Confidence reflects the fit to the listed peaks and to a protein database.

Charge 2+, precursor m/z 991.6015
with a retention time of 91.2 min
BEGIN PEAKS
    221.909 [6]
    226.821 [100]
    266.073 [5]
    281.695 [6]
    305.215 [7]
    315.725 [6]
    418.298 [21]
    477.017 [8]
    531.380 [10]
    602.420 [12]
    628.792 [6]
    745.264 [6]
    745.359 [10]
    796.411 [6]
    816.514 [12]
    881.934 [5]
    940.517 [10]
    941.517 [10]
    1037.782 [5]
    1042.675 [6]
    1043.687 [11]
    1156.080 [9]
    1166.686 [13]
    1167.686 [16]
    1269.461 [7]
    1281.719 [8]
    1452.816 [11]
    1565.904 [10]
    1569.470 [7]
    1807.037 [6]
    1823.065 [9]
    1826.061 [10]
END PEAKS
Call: [+304.2071]-LIAVDLLPGAIEVAQR (good, 90%)
Modified residues: a TMTpro tag on the N-terminus | Formula: C84[13C]7H157N21[15N]2O25 | Bond coverage: 6 of 15 | Organism: Bdellovibrio bacteriovorus
Marked peaks: 940.517 = y9, 1166.686 = y11, 1281.719 = y12, 418.298 = b1, 531.380 = b2, 602.420 = b3, 816.514 = b5, 1042.675 = b7, 305.215 = whole tag, 941.517 = y9 M+1, 1167.686 = y11 M+1

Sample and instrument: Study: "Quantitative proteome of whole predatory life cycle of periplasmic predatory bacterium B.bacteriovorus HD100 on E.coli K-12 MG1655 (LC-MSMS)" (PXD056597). Sample species: Bdellovibrio bacteriovorus HD100. Recorded for this sample: strain: HD100 and K-12 MG1655; material: cell pellet; genotype: wild type; medium: Ca/HEPES buffer. The proteins were cleaved with trypsin. Acquisition was done on Orbitrap Fusion Lumos.